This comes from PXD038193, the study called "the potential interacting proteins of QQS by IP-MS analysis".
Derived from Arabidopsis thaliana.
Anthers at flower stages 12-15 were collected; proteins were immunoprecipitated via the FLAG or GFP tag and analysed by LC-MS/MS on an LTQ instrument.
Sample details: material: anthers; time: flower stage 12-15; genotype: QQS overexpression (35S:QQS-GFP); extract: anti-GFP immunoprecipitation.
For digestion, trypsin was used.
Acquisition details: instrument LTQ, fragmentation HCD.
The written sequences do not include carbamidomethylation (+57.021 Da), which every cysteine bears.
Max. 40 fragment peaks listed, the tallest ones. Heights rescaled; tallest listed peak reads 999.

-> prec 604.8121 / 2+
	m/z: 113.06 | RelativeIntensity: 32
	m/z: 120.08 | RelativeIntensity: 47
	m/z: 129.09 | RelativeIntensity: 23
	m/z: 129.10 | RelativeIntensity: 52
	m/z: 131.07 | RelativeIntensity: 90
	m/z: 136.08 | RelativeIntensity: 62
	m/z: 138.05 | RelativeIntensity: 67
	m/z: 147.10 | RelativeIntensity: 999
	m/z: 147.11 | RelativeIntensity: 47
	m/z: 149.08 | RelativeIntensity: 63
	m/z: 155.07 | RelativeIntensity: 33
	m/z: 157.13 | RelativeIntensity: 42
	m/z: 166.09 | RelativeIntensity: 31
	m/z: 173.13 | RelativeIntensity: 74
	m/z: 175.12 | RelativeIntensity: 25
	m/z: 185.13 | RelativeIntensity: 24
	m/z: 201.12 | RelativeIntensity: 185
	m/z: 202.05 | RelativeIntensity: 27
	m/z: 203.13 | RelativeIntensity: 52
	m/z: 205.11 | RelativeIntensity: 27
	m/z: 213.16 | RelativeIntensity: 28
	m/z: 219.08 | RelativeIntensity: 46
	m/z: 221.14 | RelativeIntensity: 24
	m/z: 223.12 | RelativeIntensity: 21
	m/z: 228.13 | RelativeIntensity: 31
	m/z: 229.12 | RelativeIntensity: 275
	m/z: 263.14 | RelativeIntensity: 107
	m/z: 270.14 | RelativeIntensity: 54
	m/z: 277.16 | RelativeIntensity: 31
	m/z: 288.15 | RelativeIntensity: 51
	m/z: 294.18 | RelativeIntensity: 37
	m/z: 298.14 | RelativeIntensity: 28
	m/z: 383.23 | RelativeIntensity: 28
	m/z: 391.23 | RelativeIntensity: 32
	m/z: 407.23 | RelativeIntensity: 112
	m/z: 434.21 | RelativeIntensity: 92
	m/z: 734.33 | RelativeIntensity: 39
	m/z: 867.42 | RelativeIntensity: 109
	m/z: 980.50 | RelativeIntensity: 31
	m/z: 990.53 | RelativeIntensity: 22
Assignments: 147.11 -> y1+, 407.23 -> y3+, 867.42 -> y7+, 434.21 -> y7++, 980.50 -> y8+, 229.12 -> b2+, 129.10 -> y1-H2O+, 201.12 -> a2+, 298.14 -> internal PEA, 136.08 -> imm. Y
Best match: VELPEAYPYK [very likely, 90%]
Modified residues: none
Elemental formula: C58H85N11O17
Backbone bonds with an ion: 4 of 9
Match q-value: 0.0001
Neutral mass: 1207.610 Da